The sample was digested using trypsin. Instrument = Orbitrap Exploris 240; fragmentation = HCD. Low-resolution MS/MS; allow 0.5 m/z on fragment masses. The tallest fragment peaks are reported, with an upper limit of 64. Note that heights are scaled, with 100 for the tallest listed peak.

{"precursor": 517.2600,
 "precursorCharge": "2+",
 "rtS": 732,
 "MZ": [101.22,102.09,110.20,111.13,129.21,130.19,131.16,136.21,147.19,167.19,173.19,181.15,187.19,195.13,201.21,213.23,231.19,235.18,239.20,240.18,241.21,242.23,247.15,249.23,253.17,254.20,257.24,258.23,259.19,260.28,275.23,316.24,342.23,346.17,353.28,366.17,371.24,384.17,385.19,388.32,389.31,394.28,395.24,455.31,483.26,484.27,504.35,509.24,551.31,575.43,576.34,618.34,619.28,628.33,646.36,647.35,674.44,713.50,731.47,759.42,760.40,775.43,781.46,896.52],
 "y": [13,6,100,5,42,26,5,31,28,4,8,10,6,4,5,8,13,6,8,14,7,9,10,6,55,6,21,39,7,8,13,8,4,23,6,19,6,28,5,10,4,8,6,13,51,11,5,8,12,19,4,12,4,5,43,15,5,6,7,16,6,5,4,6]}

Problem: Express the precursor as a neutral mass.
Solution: Applying (m/z − 1.00728) × 2 yields 1032.505 Da.

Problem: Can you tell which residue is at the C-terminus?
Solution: Lysine (K)

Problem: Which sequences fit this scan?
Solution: HDMVYLQK
Est. probability: 99%
Could also be: none close

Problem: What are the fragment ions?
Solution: 129.21 y_1-H2O | 136.21 Imm-Y | 147.19 y_1 | 235.18 b_2-H2O | 242.23 b_4++ | 253.17 b_2 | 257.24 y_2-H2O | 258.23 y_2-NH3 | 275.23 y_2 | 366.17 b_3-H2O | 384.17 b_3 | 385.19 b_3 isotope | 388.32 y_3 | 455.31 a_4 | 483.26 b_4 | 484.27 b_4 isotope | 551.31 y_4 | 618.34 a_5 | 628.33 b_5-H2O | 646.36 b_5 | 647.35 b_5 isotope | 731.47 a_6 | 759.42 b_6 | 760.40 b_6 isotope | 781.46 y_6 | 896.52 y_7

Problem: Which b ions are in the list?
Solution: b2, b3, b4, b5 and b6.